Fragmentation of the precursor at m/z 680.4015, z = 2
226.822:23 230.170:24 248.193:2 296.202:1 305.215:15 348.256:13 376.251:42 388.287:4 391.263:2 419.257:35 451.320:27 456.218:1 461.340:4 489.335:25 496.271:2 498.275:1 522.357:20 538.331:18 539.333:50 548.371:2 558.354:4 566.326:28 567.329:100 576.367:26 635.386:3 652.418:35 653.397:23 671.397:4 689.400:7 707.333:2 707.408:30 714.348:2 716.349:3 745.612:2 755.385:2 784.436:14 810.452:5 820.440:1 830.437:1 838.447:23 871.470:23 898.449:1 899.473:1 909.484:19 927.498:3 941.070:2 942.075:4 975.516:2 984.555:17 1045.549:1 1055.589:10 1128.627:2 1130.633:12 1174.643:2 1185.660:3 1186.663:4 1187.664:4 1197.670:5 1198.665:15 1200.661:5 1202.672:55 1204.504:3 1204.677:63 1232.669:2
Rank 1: [TMTpro]-ALSMMAK[TMTpro] (99%)
Mods: a TMTpro tag on the N-terminus and a TMTpro tag on K7; Molecular formula: C47[13C]14H108N10[15N]4O15S2; Monoisotopic mass: 1358.7911 Da; Precursor error: -2.0 ppm; Intensity explained: 39%; Bond coverage: 6 of 6
Fragment matches:
226.822 23 ?
230.170 24 ?
248.193 2 ?
296.202 1 ?
305.215 15 intact tag
348.256 13 a1
376.251 42 b1
388.287 4 ?
391.263 2 ?
419.257 35 ?
451.320 27 y1
456.218 1 ?
461.340 4 a2
489.335 25 b2
496.271 2 ?
498.275 1 ?
522.357 20 y2
538.331 18 ?
539.333 50 ?
548.371 2 a3
558.354 4 b3-H2O
566.326 28 ?
567.329 100 ?
576.367 26 b3
635.386 3 y3-H2O
652.418 35 ?
653.397 23 y3
671.397 4 p-H2O++
689.400 7 b4-H2O
707.333 2 ?
707.408 30 b4
714.348 2 ?
716.349 3 ?
745.612 2 ?
755.385 2 ?
784.436 14 y4
810.452 5 a5
820.440 1 b5-H2O
830.437 1 ?
838.447 23 b5
871.470 23 y5
898.449 1 ?
899.473 1 ?
909.484 19 b6
927.498 3 ?
941.070 2 ?
942.075 4 ?
975.516 2 ?
984.555 17 y6
1045.549 1 ?
1055.589 10 ?
1128.627 2 ?
1130.633 12 ?
1174.643 2 ?
1185.660 3 ?
1186.663 4 ?
1187.664 4 ?
1197.670 5 ?
1198.665 15 ?
1200.661 5 ?
1202.672 55 ?
1204.504 3 ?
1204.677 63 ?
1232.669 2 ?

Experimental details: Digested with trypsin. Mass spectrometer used: Orbitrap Fusion Lumos.